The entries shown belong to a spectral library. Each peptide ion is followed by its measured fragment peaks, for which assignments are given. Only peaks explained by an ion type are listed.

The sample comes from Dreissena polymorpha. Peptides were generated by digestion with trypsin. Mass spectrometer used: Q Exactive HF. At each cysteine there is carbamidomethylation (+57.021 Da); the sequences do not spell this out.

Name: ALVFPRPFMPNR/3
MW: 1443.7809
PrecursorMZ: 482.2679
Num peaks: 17
104.05 6 immonium M
112.09 6 immonium R-NH3
120.08 100 immonium F
157.13 94 a2
158.09 14 y1-NH3
175.12 54 y1
185.13 45 b2
254.16 14 int. PR
284.20 8 b3
369.19 9 y3-NH3
386.21 7 y3
507.77 44 y8++
572.79 7 y9-NH3++
581.30 37 y9++
630.84 91 y10++
761.37 44 y6
997.51 19 y8-NH3
Confidence: 99%

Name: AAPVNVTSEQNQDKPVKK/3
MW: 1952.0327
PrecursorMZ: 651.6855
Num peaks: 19
143.08 16 b2
147.11 45 y1
240.13 12 b3
257.20 17 y2-H2O
275.21 39 y2
311.17 100 int. PVN
325.22 16 int. KPV
410.24 17 int. PVNV
471.33 84 y4
599.42 44 y5
692.86 13 y12-NH3++
701.37 56 y12++
714.44 12 y6
750.90 12 y13++
807.93 60 y14++
857.45 16 y15++
956.55 20 y8
1300.68 18 y11
1401.75 36 y12
Confidence: 99%

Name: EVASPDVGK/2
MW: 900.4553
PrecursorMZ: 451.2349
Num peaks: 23
70.07 24 immonium P
72.08 44 immonium V
84.04 17 immonium E-H2O
84.08 29 immonium K-NH3
102.06 17 a1
129.10 41 y1-H2O
130.09 6 y1-NH3
147.11 16 y1
186.12 6 y2-H2O
201.12 100 a2
204.13 30 y2
211.11 17 b2-H2O
229.12 14 b2
258.14 30 y5++
282.15 13 b3-H2O
300.12 9 int. SPD
303.20 47 y3
312.15 20 int. PDV
369.18 11 b4-H2O
418.23 13 y4
515.28 79 y5
602.31 22 y6
673.35 35 y7
Confidence: 99%